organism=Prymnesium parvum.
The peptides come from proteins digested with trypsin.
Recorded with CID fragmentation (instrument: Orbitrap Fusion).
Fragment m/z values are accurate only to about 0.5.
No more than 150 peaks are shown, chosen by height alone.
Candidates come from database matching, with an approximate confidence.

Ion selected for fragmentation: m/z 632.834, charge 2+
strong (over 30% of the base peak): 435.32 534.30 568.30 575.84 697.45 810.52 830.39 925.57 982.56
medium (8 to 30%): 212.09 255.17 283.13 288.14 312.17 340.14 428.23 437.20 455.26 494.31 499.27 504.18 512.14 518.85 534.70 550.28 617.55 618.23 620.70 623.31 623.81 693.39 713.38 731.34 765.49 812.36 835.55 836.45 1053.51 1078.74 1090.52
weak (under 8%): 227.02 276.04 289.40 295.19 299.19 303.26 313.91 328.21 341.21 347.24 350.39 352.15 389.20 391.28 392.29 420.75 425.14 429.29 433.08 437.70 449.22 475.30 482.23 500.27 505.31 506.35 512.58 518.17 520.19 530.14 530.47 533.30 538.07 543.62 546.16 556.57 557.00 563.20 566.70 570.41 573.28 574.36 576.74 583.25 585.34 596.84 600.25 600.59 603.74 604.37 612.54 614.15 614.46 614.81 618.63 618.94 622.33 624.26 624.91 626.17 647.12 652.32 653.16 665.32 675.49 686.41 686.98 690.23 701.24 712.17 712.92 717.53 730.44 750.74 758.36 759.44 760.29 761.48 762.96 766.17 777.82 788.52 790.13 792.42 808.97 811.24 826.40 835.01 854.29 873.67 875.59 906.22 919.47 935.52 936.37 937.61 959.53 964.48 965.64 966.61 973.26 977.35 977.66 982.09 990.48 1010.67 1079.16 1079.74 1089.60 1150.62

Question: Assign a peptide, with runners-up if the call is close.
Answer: GGPAGDLYVFLR, very strong, 99%

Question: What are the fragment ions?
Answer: y8 (982.56) | y10++ (575.84) | y5 (697.45) | y3 (435.32) | y6 (810.52) | b9 (830.39) | y4 (534.30) | b7 (568.30) | y7 (925.57) | b8 (731.34) | b5 (340.14) | b6 (455.26) | precursor-H2O++ (623.81) | b4 (283.13) | b6-H2O (437.20) | y2 (288.14) | b7-H2O (550.28) | b11 (1090.52) | a4 (255.17) | b3 (212.09) | b8-H2O (713.38) | y9 (1053.51) | a5 (312.17) | b9-H2O (812.36) | y10 (1150.62)